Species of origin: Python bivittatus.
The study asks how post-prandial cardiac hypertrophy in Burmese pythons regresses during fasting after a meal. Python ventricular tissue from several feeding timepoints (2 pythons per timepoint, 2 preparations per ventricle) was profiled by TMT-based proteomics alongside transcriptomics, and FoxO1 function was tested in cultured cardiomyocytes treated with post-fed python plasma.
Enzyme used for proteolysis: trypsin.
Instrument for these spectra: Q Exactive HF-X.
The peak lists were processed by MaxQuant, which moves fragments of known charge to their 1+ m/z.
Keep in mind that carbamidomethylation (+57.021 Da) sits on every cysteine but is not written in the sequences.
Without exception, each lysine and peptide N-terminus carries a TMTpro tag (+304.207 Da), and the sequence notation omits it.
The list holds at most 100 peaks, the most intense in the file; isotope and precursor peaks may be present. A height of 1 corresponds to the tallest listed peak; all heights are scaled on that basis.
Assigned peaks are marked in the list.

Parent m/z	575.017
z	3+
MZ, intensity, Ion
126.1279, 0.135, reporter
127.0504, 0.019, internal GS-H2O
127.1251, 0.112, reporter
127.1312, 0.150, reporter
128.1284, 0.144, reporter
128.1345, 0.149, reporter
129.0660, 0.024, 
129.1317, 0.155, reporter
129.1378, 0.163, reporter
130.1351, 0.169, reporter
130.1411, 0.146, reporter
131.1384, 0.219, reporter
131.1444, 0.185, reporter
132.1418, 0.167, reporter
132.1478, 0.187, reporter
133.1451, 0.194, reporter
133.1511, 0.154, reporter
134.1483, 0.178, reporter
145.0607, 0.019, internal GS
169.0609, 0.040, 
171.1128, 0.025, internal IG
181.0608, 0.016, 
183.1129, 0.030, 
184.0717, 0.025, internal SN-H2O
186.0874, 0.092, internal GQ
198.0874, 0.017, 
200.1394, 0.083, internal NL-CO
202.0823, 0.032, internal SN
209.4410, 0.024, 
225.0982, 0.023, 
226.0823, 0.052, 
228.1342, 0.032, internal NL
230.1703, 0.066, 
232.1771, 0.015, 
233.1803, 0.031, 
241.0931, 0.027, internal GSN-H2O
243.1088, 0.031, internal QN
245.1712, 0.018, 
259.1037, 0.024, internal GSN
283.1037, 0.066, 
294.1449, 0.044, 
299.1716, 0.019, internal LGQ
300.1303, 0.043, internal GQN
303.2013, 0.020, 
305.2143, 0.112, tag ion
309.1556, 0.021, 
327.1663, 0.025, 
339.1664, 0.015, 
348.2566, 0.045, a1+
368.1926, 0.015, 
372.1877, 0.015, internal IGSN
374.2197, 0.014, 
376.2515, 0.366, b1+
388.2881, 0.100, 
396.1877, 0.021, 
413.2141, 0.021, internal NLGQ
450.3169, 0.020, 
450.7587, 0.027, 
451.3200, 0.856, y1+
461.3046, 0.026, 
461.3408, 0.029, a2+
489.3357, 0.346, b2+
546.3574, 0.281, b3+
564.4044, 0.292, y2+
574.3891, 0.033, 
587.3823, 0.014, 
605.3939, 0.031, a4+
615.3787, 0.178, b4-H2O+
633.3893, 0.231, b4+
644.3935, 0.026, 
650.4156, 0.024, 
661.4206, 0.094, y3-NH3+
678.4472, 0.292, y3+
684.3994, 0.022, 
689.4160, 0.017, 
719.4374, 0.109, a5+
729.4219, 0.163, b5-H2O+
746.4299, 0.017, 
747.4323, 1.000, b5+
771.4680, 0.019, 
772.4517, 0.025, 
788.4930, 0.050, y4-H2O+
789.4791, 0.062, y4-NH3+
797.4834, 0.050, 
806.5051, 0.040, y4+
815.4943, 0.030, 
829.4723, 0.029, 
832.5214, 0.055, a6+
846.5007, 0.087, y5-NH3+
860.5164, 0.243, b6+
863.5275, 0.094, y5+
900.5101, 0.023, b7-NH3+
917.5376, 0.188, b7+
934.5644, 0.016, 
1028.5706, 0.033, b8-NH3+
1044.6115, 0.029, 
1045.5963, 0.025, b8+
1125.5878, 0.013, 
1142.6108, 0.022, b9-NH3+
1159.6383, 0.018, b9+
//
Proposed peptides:
- AIGSNLGQNLK	confident
Chemical formula: C63[13C]14H133N17[15N]4O22; From protein: NADH dehydrogenase [ubiquinone] 1 alpha subcomplex subunit 2 (NDUFA2, A0A9F2RBJ9); Taxon: Python bivittatus; Order not fixed by the main ion series: none